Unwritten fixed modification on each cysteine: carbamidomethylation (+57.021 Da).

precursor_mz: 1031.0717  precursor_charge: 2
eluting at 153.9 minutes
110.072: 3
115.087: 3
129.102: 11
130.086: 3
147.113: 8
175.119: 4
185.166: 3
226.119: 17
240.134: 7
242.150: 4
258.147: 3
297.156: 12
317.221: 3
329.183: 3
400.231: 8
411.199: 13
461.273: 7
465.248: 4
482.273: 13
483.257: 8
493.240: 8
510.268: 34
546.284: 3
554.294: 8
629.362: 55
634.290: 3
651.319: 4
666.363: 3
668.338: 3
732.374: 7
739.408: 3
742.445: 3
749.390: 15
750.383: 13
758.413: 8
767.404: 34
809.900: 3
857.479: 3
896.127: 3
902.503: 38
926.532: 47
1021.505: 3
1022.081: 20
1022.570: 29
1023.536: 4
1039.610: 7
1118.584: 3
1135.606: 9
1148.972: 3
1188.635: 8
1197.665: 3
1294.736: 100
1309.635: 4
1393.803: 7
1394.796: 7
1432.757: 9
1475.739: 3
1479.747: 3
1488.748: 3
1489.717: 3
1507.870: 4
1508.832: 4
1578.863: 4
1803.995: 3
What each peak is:
m/z 129.10: y1-H2O
m/z 130.09: y1-NH3
m/z 147.11: y1
m/z 226.12: PQ internal
m/z 240.13: b2-H2O
m/z 258.15: b2
m/z 297.16: PQA internal
m/z 317.22: y3
m/z 411.20: PQAN internal
m/z 461.27: y5
m/z 465.25: b4-H2O
m/z 483.26: b4
m/z 510.27: PQANV internal
m/z 554.29: b5
m/z 629.36: y7
m/z 668.34: b6
m/z 739.41: a7
m/z 742.45: y8
m/z 749.39: b7-H2O
m/z 750.38: b7-NH3
m/z 767.40: b7
m/z 902.50: y19²⁺
m/z 926.53: y10
m/z 1022.57: parent-NH3²⁺
m/z 1039.61: y11
m/z 1118.58: b11-NH3
m/z 1135.61: b11
m/z 1294.74: y14
m/z 1393.80: y15
m/z 1394.80: y15 isotope
m/z 1804.00: y19
Top candidate: EKPQANVPSALPSLPAGSGLK
Match probability: 99%
Modifications: none
Elemental formula: C91H153N25O29
Precursor mass error: +1.1 ppm
Matched intensity: 76%
Measured neutral mass: 2060.129 Da
Residues the ladder does not order: E1-K2, P3-Q4, P8-A10, P12-S13, P15-A16, G17-S18, G19-L20

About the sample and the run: Taxon: Homo sapiens. Sample conditions: material: cell line; strain: SKOV3IP1. The enzyme used for digestion was trypsin. The fragments were produced by HCD.